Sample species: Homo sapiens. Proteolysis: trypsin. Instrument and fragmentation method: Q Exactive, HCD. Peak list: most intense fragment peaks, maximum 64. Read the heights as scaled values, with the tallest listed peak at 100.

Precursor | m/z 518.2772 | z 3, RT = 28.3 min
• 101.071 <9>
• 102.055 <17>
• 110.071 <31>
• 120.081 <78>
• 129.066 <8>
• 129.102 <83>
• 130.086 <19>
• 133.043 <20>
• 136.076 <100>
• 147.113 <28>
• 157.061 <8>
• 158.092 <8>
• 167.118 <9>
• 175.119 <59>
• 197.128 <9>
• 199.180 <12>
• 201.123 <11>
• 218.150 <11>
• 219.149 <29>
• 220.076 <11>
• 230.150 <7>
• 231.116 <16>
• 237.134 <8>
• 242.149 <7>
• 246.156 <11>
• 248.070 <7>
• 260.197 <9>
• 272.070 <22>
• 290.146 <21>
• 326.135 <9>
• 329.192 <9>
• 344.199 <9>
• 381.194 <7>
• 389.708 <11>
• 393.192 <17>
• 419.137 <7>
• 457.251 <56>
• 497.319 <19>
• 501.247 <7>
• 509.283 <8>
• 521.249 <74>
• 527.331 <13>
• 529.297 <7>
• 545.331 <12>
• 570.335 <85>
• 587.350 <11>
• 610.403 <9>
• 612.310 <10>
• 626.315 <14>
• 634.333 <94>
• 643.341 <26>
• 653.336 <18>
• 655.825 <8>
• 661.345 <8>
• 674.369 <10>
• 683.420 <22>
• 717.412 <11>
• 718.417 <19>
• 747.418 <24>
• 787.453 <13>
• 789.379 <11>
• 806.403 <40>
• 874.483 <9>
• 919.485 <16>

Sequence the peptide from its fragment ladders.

The precursor, m/z 518.2772 with charge state 3+, has neutral mass 1551.810 Da.

y fragments, read from the C-terminus, starting with one water and one proton (19.018):
y1 175.119: +156.101 = R
y2 246.156: +71.037 = A
y3 393.192: +147.036 = M(+15.99)
y4 521.249: +128.057 = Q
y5 634.333: +113.084 = L/I
y6 747.418: +113.085 = L/I
Remainder from the last y ion to MH+: 805.40 = unidentified residues

b-ion ladder, read starting at the N-terminus, from a single proton (1.007):
b2 230.150: +229.143 = possibly K + T (order not shown)
b? 529.297: +299.147 = possibly L/I + W (order not shown)
b? 643.341: +114.044 = N
b? 806.403: +163.062 = Y
b? 919.485: +113.082 = L/I

That gives {229.143}{299.147}NYLLQM[Oxidation]AR; these steps do not settle the rest. I and L are not distinguished.

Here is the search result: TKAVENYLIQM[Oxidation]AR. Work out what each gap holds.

TK accounts for the 229.143 gap (calc. 229.143).
AVE accounts for the 299.147 gap (calc. 299.148).
Whole peptide: calculated 1551.808 Da, measured 1551.810.

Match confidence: 99%
Matched peaks: imm. Q at 101.071; imm. E at 102.055; imm. Y at 136.076; y1-NH3+ at 158.092; y1+ at 175.119; b2+ at 230.150; y2+ at 246.156; y3-CH4SO+ at 329.192; y3+ at 393.192; y4-CH4SO+ at 457.251; y4+ at 521.249; b5+ at 529.297; y5-CH4SO+ at 570.335; b6-NH3+ at 626.315; y5+ at 634.333; b6+ at 643.341; y11-H2O++ at 653.336; y6-CH4SO+ at 683.420; y6+ at 747.418; b7-NH3+ at 789.379; b7+ at 806.403; b8+ at 919.485